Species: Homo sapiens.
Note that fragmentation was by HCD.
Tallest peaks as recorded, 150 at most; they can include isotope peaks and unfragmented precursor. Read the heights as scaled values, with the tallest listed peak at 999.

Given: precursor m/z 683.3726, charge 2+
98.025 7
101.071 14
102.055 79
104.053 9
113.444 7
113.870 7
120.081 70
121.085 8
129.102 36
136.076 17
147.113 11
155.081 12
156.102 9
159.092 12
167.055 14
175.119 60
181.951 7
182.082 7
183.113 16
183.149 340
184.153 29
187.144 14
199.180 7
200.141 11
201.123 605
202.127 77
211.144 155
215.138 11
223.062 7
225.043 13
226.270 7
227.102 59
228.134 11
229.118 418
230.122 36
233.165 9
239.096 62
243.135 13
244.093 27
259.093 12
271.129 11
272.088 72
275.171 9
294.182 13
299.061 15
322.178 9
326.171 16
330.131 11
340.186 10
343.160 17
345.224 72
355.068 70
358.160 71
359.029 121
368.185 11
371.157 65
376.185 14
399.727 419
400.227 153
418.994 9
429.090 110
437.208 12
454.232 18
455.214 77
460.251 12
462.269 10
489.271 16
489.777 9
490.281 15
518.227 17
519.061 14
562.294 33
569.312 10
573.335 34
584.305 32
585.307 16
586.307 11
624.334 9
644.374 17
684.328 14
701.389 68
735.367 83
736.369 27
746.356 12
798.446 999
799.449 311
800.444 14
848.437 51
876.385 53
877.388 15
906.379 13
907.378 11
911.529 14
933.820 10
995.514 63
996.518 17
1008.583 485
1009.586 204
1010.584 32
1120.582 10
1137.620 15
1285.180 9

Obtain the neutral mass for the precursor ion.
1364.731 Da, which is the difference m/z − 1.00728 multiplied by 2.

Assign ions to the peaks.
175.119 = y1, 345.224 = y3, 460.251 = y4, 573.335 = y5, 644.374 = y6, 701.389 = y7, 798.446 = y8, 399.727 = y8++, 911.529 = y9, 1008.583 = y10, 1137.620 = y11, 569.312 = y11++, 229.118 = b2, 358.160 = b3, 455.214 = b4, 201.123 = a2, 155.081 = int PG, 183.149 = int PI-CO, 211.144 = int PI, 215.138 = int LE-CO, 227.102 = int EP, 243.135 = int LE, 322.178 = int LEP-H2O, 340.186 = int LEP, 454.232 = int PGALD, 102.055 = imm(E), 184.153 = int PI-CO isotope, 202.127 = a2 isotope, 230.122 = b2 isotope, 400.227 = y8++ isotope, 799.449 = y8 isotope, 1009.586 = y10 isotope, 1010.584 = y10 2nd isotope

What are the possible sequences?
DLEPIPGALDAVR - firm

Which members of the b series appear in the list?
b2, b3 and b4.

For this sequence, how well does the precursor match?
Taking 683.3723 as the calculated m/z, the error equals +0.5 ppm.

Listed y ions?
y1, y3, y4, y5, y6, y7, y8, y9, y10 and y11.